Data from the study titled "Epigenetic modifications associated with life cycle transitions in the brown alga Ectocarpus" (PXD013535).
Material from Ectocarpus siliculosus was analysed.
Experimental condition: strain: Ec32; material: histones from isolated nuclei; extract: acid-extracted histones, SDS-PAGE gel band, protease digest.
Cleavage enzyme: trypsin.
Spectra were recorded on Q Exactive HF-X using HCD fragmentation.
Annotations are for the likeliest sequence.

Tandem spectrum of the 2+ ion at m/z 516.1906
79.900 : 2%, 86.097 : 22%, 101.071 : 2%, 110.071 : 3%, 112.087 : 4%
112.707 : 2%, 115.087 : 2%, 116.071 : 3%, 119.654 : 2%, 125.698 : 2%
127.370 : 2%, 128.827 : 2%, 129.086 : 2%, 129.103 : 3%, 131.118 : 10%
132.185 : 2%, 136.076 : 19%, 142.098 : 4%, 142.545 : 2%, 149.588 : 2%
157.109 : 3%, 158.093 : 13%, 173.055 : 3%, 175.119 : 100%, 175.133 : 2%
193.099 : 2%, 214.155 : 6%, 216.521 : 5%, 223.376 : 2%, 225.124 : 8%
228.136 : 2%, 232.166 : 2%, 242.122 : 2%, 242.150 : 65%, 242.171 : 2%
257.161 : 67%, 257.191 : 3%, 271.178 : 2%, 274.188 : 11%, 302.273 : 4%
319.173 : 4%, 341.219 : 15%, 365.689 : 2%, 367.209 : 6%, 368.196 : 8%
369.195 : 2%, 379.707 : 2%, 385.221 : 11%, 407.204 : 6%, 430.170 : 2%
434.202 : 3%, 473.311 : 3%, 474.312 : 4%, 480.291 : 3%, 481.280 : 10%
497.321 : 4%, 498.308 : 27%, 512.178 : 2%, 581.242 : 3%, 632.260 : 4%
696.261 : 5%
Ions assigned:
y1 175.119
Y immonium 136.076
y1-NH3 158.093
y6 696.261
R-NH3 immonium 112.087
y3 319.173
y5 581.242
y1-H2O 157.109
b2 173.055
y4 434.202
y7 2+ 430.170
Top candidate: DGYDM(ox)DGSR, 99%
Mods: oxidation on M5
Monoisotopic mass: 1030.3662 Da
Precursor error: +0.4 ppm
Share of listed intensity explained: 31%
Bond coverage: 6 of 8
Protein: RRM domain-containing protein (Esi_0000_0324, D8LB97)
Residues: 61-69